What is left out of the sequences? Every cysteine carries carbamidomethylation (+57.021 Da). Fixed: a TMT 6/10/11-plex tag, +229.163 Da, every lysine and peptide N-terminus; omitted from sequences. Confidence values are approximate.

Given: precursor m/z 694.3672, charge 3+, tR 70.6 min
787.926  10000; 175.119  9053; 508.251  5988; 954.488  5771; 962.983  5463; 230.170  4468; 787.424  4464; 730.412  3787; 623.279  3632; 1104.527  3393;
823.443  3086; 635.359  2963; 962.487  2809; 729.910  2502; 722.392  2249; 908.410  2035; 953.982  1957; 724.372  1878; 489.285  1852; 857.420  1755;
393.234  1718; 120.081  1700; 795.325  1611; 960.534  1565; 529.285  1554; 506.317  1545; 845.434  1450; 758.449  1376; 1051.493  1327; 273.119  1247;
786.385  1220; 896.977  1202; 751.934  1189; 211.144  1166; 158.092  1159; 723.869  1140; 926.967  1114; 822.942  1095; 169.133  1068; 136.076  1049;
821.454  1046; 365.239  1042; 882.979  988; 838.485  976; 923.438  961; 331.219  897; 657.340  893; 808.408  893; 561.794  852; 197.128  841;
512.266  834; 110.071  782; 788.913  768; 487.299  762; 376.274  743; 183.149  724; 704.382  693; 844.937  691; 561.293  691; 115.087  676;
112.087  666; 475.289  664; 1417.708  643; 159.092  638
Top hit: YLESVRPVLGDDAFDR
Reliability: firm, 99%
Lower-ranked matches: none
Modifications: only the fixed ones | Elemental formula: C90[13C]4H146N23[15N]O29 | Precursor error: +0.3 ppm
Labelled peaks:
112.087 immonium R-NH3
120.081 immonium F
136.076 immonium Y
158.092 y(1)-NH3
169.133 int(PV-CO)
175.119 y(1)
197.128 int(PV)
230.170 whole tag
273.119 y(2)-NH3
365.239 a(1)
393.234 b(1)
489.285 b(6)(2+)
506.317 b(2)
508.251 y(4)
623.279 y(5)
635.359 b(3)
704.382 b(4)-H2O
722.392 b(4)
723.869 y(13)(2+)
724.372 y(13)(2+)+i
729.910 b(11)(2+)
730.412 b(11)(2+)+i
787.424 b(12)(2+)
795.325 y(7)
821.454 b(5)
822.942 b(13)(2+)
844.937 y(15)(2+)
908.410 y(8)
953.982 b(15)(2+)
960.534 b(6)-NH3
1104.527 y(10)

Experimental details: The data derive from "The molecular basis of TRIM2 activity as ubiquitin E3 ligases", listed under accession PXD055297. The study covers Homo sapiens and Mus musculus. Peptides were generated by digestion with trypsin. Fragmentation used: HCD.